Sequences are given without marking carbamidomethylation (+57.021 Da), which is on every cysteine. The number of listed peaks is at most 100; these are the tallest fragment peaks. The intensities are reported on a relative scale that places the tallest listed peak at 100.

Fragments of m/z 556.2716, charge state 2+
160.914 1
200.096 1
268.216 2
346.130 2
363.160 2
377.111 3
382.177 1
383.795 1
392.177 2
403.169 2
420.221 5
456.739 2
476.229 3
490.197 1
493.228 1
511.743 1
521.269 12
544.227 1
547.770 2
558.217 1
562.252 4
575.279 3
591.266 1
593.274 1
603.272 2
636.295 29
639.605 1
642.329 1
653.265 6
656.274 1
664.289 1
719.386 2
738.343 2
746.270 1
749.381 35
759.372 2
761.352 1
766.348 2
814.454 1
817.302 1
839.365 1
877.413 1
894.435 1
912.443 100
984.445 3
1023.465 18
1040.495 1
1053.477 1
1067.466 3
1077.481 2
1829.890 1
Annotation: 420.22 is y3+, 521.27 is y4+, 636.30 is y5+, 749.38 is y6+, 912.44 is y7+, 1040.50 is y8+, 363.16 is b3+, 591.27 is b5+, 894.44 is y7-H2O+, 1023.47 is y8-NH3+, 511.74 is y8-H2O++, 346.13 is b3-NH3+, 547.77 is p-NH3++, 377.11 is internal DTC, 392.18 is internal YID
Match: AQYIDTCIK - firm, 99%
Modified residues: only the fixed ones
Molecular formula: C48H78N12O16S
Monoisotopic mass: 1110.5379 Da
Mass error: -8.4 ppm
Explained intensity: 77%
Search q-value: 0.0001
Observed mass: 1110.529 Da
Peptide ends: one end was not made by the enzyme

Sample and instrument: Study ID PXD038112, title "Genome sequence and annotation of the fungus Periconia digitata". Sample from Periconia digitata. Mycelium ground in liquid nitrogen, sequential Tris/NaCl/urea/guanidine extraction, reduction, alkylation, trypsin digestion, C18 cleanup; nanoUHPLC timsTOF Pro PASEF DDA, Aurora C18 column, 57 min gradient. Recorded for this sample: strain: Y3 (CNCM I-4278); material: mycelium. Protein digestion was performed with trypsin. MS/MS acquired on timsTOF Pro.